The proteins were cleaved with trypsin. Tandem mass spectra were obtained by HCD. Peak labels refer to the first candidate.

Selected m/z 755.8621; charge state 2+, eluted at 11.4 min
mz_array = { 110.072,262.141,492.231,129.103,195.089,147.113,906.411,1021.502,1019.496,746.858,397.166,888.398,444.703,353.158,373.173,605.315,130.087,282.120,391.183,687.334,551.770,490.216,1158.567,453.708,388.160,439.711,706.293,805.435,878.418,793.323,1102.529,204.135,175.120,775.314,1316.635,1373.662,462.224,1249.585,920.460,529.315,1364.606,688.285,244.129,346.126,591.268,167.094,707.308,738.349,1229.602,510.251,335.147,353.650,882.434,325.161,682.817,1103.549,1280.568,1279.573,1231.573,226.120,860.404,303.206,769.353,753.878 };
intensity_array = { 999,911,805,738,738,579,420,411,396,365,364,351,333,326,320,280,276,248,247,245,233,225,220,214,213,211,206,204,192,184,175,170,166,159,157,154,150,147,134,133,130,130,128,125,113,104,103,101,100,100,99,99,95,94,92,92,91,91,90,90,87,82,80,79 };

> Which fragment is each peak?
{"y1": 147.113, "y2": 262.141, "y3": 391.183, "y4": 492.231, "y5": 605.315, "y7": 805.435, "y8": 920.460, "y9": 1021.502, "y10": 1158.567, "y11": 1229.602, "y12": 1316.635, "y13": 1373.662, "y13++": 687.334, "b2": 195.089, "b3": 282.120, "b4": 353.158, "b5": 490.216, "b6": 591.268, "b7": 706.293, "b7++": 353.650, "b8": 793.323, "b8++": 397.166, "b9": 906.411, "b9++": 453.708, "b10": 1019.496, "b10++": 510.251, "b12": 1249.585, "b13": 1364.606, "y1-H2O": 129.103, "y1-NH3": 130.087, "y2-H2O": 244.129, "y3-H2O": 373.173, "b4-H2O": 335.147, "b7-H2O": 688.285, "b8-H2O": 775.314, "b8-H2O++": 388.160, "b9-H2O": 888.398, "b9-H2O++": 444.703, "b11-H2O": 1102.529, "b11-H2O++": 551.770, "b12-H2O": 1231.573, "a2": 167.094, "a4": 325.161, "a5": 462.224, "a9": 878.418, "p-H2O++": 746.858, "internal TED": 346.126, "imm H": 110.072}

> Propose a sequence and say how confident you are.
{"HGSAHTDSIITEDK": "99%"}

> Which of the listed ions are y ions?
y1, y2, y3, y4, y5, y7, y8, y9, y10, y11, y12 and y13.